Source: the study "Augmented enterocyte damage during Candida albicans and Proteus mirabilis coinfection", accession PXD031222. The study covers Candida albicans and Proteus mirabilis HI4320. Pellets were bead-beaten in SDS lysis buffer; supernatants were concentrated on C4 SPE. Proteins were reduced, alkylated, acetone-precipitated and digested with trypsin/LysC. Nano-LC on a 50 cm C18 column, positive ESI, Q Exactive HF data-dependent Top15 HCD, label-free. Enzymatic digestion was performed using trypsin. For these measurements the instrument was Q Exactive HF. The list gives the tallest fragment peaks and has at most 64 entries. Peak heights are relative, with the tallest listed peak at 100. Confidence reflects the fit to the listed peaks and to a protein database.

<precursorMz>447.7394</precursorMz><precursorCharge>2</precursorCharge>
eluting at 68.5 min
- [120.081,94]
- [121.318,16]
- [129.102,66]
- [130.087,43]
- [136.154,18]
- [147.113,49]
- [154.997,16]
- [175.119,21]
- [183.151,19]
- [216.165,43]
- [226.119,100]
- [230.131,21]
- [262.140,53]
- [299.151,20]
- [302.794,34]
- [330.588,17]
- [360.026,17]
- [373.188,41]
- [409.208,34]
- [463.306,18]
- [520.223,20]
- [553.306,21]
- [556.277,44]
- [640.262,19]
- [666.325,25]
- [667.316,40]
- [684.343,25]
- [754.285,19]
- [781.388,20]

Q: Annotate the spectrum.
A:
m/z 147.113: y1+ +K
m/z 262.140: y2+ +D
m/z 409.208: y3+ +F
m/z 556.277: y4+ +F
m/z 781.388: y6+ +PQ
m/z 129.102: y1-H2O+
m/z 130.087: y1-NH3+
m/z 666.325: y5-H2O+
m/z 183.151: a2+
m/z 226.119: internal-PQ
m/z 373.188: internal-PQF
m/z 120.081: F immonium

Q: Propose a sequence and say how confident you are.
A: LPQFFDK
Probability correct: 99%

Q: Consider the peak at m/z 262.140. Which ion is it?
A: At m/z 262.140: y2+, corresponding to the last 2 residues (DK), charge 1+.